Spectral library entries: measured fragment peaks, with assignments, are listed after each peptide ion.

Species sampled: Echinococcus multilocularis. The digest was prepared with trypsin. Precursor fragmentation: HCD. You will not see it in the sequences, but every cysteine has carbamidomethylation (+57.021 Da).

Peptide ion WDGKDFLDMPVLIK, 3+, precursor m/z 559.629
120.081(57) (F immonium) | 129.102(100) (y1-18) | 130.065(22) | 130.087(36) (y1-17) | 132.081(37)
136.076(16) | 143.118(54) | 147.113(62) (y1) | 157.134(14) | 158.093(8)
159.092(83) (W immonium) | 160.075(5) | 169.134(24) | 170.060(68) | 171.113(17)
173.129(10) | 175.119(8) | 183.113(10) | 185.129(11) | 185.165(17)
186.088(14) | 186.124(9) | 197.129(41) | 199.180(10) | 200.140(8)
201.123(8) | 203.103(8) | 211.108(8) | 213.160(10) | 215.139(6)
216.099(5) | 219.080(6) | 226.082(6) | 226.118(6) | 228.134(27)
229.119(6) | 231.097(5) | 233.165(8) | 235.108(7) | 239.176(5)
240.134(11) | 242.187(5) (y2-18) | 243.109(6) | 244.093(11) | 254.150(10)
260.197(32) (y2) | 261.091(6) | 263.103(5) | 283.141(6) | 284.198(7)
285.088(18) | 285.205(13) (y5^2+) | 299.172(24) | 301.151(9) (int DGK) | 302.645(26)
310.212(47) (int PVL) | 312.155(6) | 328.169(5) (int MPV) | 339.167(9) | 344.127(5) (int DMP)
347.229(28) | 356.193(9) | 367.234(7) | 373.281(20) (y3) | 395.303(5)
398.238(5) | 409.199(6) | 412.258(6) | 416.177(8) (int DGKD) | 423.295(7) (int PVLI)
424.252(7) | 443.196(10) (int DMPV) | 452.248(9) | 460.314(17) | 469.278(11)
470.207(5) (b4-17) | 472.347(5) (y4) | 533.309(5) | 535.250(5) | 537.340(5)
556.281(10) | 565.335(5) | 569.402(42) (y5) | 585.229(26) (b5-17) | 589.359(15)
605.315(9) | 630.302(5) | 648.335(6) | 700.440(11) (y6) | 720.399(5)
729.868(6) | 732.305(13) (b6-17) | 740.713(5) | 791.433(5) | 815.471(21) (y7)
888.505(9) | 906.466(5) | 928.556(6) (y8) | 960.406(8) (b8-17) | 1069.516(11)
Match confidence: 99%

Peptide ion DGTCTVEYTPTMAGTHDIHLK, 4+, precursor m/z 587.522
169.098(11) | 171.076(10) | 171.113(36) | 173.129(36) | 175.119(38)
181.096(23) | 183.113(14) | 183.149(20) | 185.129(18) | 187.145(11)
192.102(11) | 199.108(47) | 199.181(18) | 200.139(100) | 201.123(32)
202.084(10) | 205.101(11) | 210.087(10) | 211.144(12) | 215.140(11)
221.104(11) | 227.103(20) | 228.098(12) | 228.135(63) | 237.124(12)
240.134(12) | 244.166(12) | 246.156(26) | 249.099(23) | 249.159(10)
251.150(25) | 256.092(14) (b3-18) | 260.197(29) (y2) | 265.118(23) | 267.110(20)
274.103(12) (b3) | 288.203(13) | 298.140(11) | 302.627(12) | 302.670(11)
330.147(15) | 341.219(32) | 343.142(10) | 356.147(12) | 364.235(12)
369.177(15) | 397.261(20) (y3) | 428.762(35) | 430.172(11) | 440.895(25) (y12^3+)
449.235(17) | 469.230(24) | 488.214(12) | 496.268(16) (y9^2+) | 501.280(30)
510.341(22) (y4) | 517.171(15) (b5-18) | 531.243(19) | 538.263(20) | 543.774(10)
544.282(11) | 550.280(18) | 553.312(21) | 561.793(20) (y10^2+) | 569.271(12)
578.280(16) | 582.319(10) | 598.390(17) | 603.306(10) (y11-18^2+) | 612.315(30) (y11^2+)
616.240(14) (b6-18) | 617.306(12) | 625.368(13) (y5) | 637.327(14) | 644.340(11)
649.315(26) | 651.835(12) (y12-18^2+) | 660.841(57) (y12^2+) | 672.329(17) | 692.369(14)
700.388(37) | 744.379(12) | 745.282(22) (b7-18) | 762.406(36) | 763.430(16)
776.390(12) | 789.384(12) | 806.419(40) | 811.334(12) | 832.386(12)
833.436(53) | 847.447(12) | 856.514(64) | 908.525(13) | 920.489(30) (y8)
924.428(11) | 932.525(14) | 946.523(52) | 991.531(30) (y9) | 1122.566(22) (y10)
Match confidence: 99%

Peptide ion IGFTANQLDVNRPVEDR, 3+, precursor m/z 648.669
136.076(71) | 142.110(15) | 143.118(27) (a2) | 147.077(12) | 147.113(47)
155.081(10) | 157.133(10) | 171.113(48) (b2) | 173.129(98) | 175.119(100) (y1)
177.102(12) | 181.061(13) | 183.149(16) | 185.165(19) | 187.144(11)
197.128(10) | 199.180(11) | 201.123(38) | 211.144(17) | 215.140(14)
216.135(14) | 216.294(10) | 216.326(12) | 221.129(11) | 226.119(18)
228.134(13) | 229.118(12) | 234.145(49) | 240.098(9) | 240.133(12)
243.108(9) | 244.074(22) | 249.123(10) | 249.159(21) | 268.094(18)
272.069(23) | 279.096(14) | 288.136(14) (int GFT-18) | 290.146(36) (y2) | 299.207(11)
302.637(9) | 306.145(10) (int GFT) | 311.208(13) | 327.203(15) | 333.214(31)
339.202(10) | 341.092(13) | 359.102(25) | 371.238(11) | 400.228(10)
430.194(12) | 432.282(13) | 435.273(20) | 492.765(45) (y8^2+) | 503.323(14)
511.277(17) | 516.255(10) | 550.276(16) (y9^2+) | 561.292(12) | 591.317(11)
591.818(14) | 606.823(20) (y10^2+) | 609.814(34) | 615.308(23) (y5) | 641.360(10)
662.334(9) (y11-17^2+) | 666.384(21) | 669.334(11) | 670.847(20) (y11^2+) | 710.350(9)
719.357(12) (y12-17^2+) | 727.356(11) | 727.869(53) (y12^2+) | 730.408(24) | 754.873(10) (y13-17^2+)
763.389(81) (y13^2+) | 793.375(27) | 795.423(23) | 805.394(10) (y14-17^2+) | 813.914(75) (y14^2+)
827.419(10) | 841.444(18) | 858.468(36) | 887.458(22) | 893.445(26)
907.443(18) (y16-17^2+) | 915.959(99) (y16^2+) | 957.530(10) | 979.452(25) | 980.445(25)
1014.558(26) | 1016.394(20) | 1021.540(22) | 1022.520(10) | 1023.543(12)
1082.513(10) (y9-17) | 1084.573(15) | 1094.468(16) | 1095.465(27) | 1218.621(14)
Match confidence: 99%

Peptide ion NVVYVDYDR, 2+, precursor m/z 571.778
84.045(9) | 84.081(14) | 86.097(38) | 87.056(4) (a1) | 88.040(7) (D immonium)
101.071(7) | 102.055(7) | 103.267(2) | 110.072(17) | 115.086(2)
116.071(3) | 120.081(17) | 127.086(11) | 129.102(21) | 130.086(7)
131.081(2) | 133.043(7) | 136.076(23) (Y immonium) | 141.102(14) | 143.118(2)
147.113(11) | 155.082(5) | 157.109(2) (y1-18) | 158.093(5) (y1-17) | 159.077(4)
165.103(3) | 169.097(19) | 171.148(2) | 173.128(3) | 175.119(26) (y1)
181.060(3) | 183.147(3) | 185.165(3) | 186.104(3) | 186.124(100) (a2)
186.143(3) | 187.109(3) | 189.087(3) | 198.087(2) | 200.139(2)
207.112(7) | 211.145(2) | 214.118(41) (b2) | 215.140(2) | 216.099(2)
217.082(2) | 219.114(2) | 223.156(3) | 226.082(6) | 226.120(3)
227.066(2) | 234.123(5) | 235.143(10) (int VY-28) | 243.135(4) | 244.093(4)
244.165(7) | 248.161(3) | 251.104(2) | 251.150(8) | 258.145(3)
260.196(4) | 263.139(6) (int VY) | 268.165(3) | 272.171(4) | 273.120(3) (y2-17)
295.177(2) (b3-18) | 296.160(3) (b3-17) | 302.641(12) | 313.186(11) (b3) | 324.574(2)
327.200(3) | 329.127(3) | 355.124(4) | 378.165(4) (int YVD) | 386.243(2)
390.237(2) | 453.209(22) (y3) | 461.292(2) | 477.253(2) | 503.321(4)
556.313(3) | 557.324(4) | 568.237(8) (y4) | 607.250(2) | 613.331(4)
667.299(13) (y5) | 673.424(4) | 684.355(3) | 685.371(2) | 704.446(5)
739.447(4) | 770.475(4) | 804.393(2) | 830.368(33) (y6) | 886.443(4)
891.473(2) | 912.422(3) | 928.483(3) | 929.436(34) (y7) | 1038.489(4)
Match confidence: 99%